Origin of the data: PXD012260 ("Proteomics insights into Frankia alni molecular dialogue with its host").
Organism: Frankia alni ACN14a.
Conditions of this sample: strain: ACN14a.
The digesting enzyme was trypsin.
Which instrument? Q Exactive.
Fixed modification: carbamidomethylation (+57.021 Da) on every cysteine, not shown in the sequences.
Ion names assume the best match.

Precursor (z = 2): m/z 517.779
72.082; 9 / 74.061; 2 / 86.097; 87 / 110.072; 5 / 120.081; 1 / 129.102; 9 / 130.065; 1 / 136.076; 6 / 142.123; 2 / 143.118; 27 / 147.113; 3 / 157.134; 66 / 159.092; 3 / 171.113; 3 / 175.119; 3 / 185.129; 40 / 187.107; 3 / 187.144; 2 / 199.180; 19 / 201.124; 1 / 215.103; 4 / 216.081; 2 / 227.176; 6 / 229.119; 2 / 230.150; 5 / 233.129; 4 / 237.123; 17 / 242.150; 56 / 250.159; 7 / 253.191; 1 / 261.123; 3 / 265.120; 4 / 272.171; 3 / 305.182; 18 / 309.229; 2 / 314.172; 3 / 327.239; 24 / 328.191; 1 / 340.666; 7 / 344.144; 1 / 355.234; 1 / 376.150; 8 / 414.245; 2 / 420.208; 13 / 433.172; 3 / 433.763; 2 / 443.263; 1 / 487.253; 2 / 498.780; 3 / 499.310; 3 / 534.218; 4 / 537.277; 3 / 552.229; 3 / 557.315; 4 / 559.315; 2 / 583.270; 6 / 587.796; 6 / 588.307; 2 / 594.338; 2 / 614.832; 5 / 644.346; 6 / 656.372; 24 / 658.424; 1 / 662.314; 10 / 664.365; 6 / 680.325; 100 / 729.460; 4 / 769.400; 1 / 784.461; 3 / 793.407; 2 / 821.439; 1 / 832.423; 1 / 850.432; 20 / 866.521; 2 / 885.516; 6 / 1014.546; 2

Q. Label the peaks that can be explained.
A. Imm-T at 74.061 | Imm-L/I at 86.097 | y1-18 at 129.102 | Imm-Y at 136.076 | int LG-28 at 143.118 | y1 at 147.113 | a2 at 157.134 | int LG at 171.113 | b2 at 185.129 | y2-18 at 230.150 | int PY-28 at 233.129 | b3 at 242.150 | int PY at 261.123 | y3 at 305.182 | a4 at 327.239 | y6^2 at 340.666 | b4 at 355.234 | int PYD at 376.150 | y4 at 420.208 | int PYDG at 433.172 | int PYDGT at 534.218 | y5 at 583.270 | y6-18 at 662.314 | y6 at 680.325 | y7 at 793.407 | y8-18 at 832.423 | y8 at 850.432

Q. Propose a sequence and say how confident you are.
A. ALGIPYDGTK (0.99)

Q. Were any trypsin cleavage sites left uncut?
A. There are none.